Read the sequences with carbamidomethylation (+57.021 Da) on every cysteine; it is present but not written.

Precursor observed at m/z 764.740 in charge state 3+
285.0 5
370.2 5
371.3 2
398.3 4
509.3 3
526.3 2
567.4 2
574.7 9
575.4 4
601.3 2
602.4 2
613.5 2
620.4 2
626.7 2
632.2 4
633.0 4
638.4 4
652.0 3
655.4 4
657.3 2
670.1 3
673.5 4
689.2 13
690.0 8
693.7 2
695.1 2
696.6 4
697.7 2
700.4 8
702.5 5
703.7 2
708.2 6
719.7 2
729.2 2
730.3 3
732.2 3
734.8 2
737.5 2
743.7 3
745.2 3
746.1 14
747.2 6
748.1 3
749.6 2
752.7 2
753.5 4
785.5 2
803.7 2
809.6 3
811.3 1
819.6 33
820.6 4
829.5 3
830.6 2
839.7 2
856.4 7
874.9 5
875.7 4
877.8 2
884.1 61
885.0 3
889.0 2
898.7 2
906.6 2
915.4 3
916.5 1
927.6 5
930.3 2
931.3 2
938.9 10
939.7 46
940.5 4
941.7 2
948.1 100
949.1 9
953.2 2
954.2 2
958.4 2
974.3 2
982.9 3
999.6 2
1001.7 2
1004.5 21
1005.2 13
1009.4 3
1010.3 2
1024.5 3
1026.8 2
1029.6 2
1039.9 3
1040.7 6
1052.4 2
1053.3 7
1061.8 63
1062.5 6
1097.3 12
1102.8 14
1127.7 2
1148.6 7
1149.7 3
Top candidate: VANIQEFLNDPLEIEEFK[Label:13C(6)15N(2)]K[Label:13C(6)15N(2)] 99%
PTMs: a heavy SILAC label on K18 and a heavy SILAC label on K19; Elemental formula: C92[13C]12H162N20[15N]4O33; Calculated mass: 2291.2020 Da; Matched intensity: 54%; Bond coverage: 11 of 18; Source protein: Lipoate--protein ligase 1 (SAV1028, A0A0H3JR16); Organism: Staphylococcus aureus; Measured neutral mass: 2291.198 Da; Residues whose order the peaks leave open: P11-E13, I14-K19
Labelled peaks: 285.0 (b3), 398.3 (b4), 509.3 (b5-NH3), 574.7 (y9^2), 655.4 (b6), 689.2 (y11^2), 746.1 (y12^2), 809.6 (y6), 819.6 (y13^2), 884.1 (y14^2), 915.4 (b8), 916.5 (b8 13C), 938.9 (y15-H2O^2 or y7), 948.1 (y15^2), 1004.5 (y16^2), 1029.6 (b9), 1061.8 (y17^2), 1097.3 (y18^2), 1148.6 (y9), 1149.7 (y9 13C)

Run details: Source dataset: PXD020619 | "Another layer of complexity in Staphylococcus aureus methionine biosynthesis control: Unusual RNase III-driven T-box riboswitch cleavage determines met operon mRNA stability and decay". Material from Staphylococcus aureus subsp. aureus str. Newman was analysed. Protease: trypsin. Method used for fragmentation: CID. Expect fragment mass errors of up to 0.5 m/z.